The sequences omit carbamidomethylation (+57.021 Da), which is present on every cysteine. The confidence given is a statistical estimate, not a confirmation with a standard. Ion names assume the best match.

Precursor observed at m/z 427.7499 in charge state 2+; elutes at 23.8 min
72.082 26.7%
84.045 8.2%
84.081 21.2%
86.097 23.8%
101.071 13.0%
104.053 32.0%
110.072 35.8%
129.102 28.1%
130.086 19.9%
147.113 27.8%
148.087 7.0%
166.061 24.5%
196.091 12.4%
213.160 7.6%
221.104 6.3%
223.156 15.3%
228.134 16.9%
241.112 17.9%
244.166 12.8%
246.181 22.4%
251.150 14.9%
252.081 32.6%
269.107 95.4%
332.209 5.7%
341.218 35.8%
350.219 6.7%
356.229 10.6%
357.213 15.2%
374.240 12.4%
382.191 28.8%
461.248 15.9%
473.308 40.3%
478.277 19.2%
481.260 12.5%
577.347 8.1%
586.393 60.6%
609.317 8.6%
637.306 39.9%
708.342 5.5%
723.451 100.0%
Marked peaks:
147.113 y1
246.181 y2
374.240 y3
473.308 y4
586.393 y5
723.451 y6
269.107 b2
382.191 b3
481.260 b4
609.317 b5
129.102 y1-H2O
130.086 y1-NH3
356.229 y3-H2O
357.213 y3-NH3
241.112 a2
213.160 internal IV
223.156 internal HI-CO
228.134 internal VQ
251.150 internal HI
341.218 internal IVQ
350.219 internal HIV
478.277 internal HIVQ
72.082 immonium V
84.045 immonium Q-NH3
84.081 immonium K-NH3
86.097 immonium L/I
101.071 immonium Q
104.053 immonium M
110.072 immonium H
Proposed sequence: MHIVQVK
Confidence: firm, 99%
Mass error: +1.0 ppm
Bonds covered: 6 of 6
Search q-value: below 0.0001
Measured neutral mass: 853.485 Da

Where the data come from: Sample details: organism: Treponema phagedenis; material: cell pellet. Proteins were proteolysed with trypsin. Mass spectrometer used: Q Exactive.